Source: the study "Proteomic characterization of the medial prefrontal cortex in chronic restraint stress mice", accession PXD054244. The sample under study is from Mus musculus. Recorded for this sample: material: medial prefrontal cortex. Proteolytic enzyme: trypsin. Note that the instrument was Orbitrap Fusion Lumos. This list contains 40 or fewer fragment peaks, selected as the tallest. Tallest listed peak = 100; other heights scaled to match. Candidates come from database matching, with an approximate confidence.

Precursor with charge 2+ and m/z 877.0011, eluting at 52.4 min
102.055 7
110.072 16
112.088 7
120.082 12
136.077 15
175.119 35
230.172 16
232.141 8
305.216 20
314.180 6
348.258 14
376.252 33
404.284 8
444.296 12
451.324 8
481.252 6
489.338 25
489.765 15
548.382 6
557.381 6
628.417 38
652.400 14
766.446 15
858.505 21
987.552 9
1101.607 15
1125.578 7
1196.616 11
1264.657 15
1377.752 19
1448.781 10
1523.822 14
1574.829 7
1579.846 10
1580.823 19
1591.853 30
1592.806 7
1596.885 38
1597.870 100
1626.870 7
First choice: [TMTpro]-ALYNETEALLVGR
Conf.: 99%
Molecular formula: C72[13C]7H130N18[15N]2O24
Monoisotopic mass: 1751.9742 Da
Error: +7.6 ppm
Cleavages seen: 10 of 12
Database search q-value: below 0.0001
Protein: Diacylglycerol kinase eta (Dgkh, D3YXJ0)
Location: 1048-1060
Taxon: Mus musculus
Precursor neutral mass: 1751.988 Da
Order taken from the database: T6-E7, L10-V11
Annotation: imm(E) 102.055, imm(R-NH3) 112.088, imm(Y) 136.077, y1 175.119, y2 232.141, cleaved tag 305.216, y3-NH3 314.180, a1 348.258, b1 376.252, y4 444.296, b2 489.338, y5 557.381, y6 628.417, b3 652.400, b4 766.446, y8 858.505, y9 987.552, y10 1101.607, b7 1125.578, b8 1196.616, y11 1264.657, y12 1377.752